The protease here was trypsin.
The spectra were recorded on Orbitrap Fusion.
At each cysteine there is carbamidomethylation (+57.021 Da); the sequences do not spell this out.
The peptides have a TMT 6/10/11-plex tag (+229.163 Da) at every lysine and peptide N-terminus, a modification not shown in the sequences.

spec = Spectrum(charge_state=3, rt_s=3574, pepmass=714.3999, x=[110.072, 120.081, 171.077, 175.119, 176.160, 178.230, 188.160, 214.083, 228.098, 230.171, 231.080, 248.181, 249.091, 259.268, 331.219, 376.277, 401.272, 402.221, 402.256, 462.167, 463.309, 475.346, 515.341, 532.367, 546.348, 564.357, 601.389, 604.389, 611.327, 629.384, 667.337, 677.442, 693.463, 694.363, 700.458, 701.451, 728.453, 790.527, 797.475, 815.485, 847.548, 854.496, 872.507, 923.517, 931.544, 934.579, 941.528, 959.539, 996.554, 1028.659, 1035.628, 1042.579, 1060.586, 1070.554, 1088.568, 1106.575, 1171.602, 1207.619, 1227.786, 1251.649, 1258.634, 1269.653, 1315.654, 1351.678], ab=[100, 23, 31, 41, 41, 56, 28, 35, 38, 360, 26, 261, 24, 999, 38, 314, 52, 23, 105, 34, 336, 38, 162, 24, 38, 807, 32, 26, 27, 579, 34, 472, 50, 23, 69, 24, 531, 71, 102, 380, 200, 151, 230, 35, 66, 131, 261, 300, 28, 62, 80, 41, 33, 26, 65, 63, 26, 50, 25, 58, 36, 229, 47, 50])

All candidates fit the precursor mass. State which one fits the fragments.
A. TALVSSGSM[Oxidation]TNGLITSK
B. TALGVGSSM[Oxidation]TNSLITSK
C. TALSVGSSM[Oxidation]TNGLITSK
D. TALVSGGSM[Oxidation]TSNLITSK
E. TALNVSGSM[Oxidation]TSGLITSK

Option E: TALNVSGSM[Oxidation]TSGLITSK. Matches (b and y ions) = 11 for A, 11 for B, 11 for C, 11 for D and 19 for E.

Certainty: 99%
Labelled peaks: 230.171 tag ion, 231.080 int. M[Oxidation]T-H2O, 249.091 int. M[Oxidation]T, 331.219 b1, 376.277 y1, 402.256 b2, 463.309 y2, 515.341 b3, 546.348 y3-H2O, 564.357 y3, 601.389 a4, 629.384 b4, 677.442 y4, 700.458 a5, 728.453 b5, 790.527 y5, 797.475 b6-H2O, 815.485 b6, 847.548 y6, 854.496 b7-H2O, 872.507 b7, 931.544 a8, 934.579 y7, 941.528 b8-H2O, 959.539 b8, 1035.628 y8, 1042.579 b9-CH4SO, 1088.568 b9-H2O, 1106.575 b9, 1207.619 b10, 1351.678 b12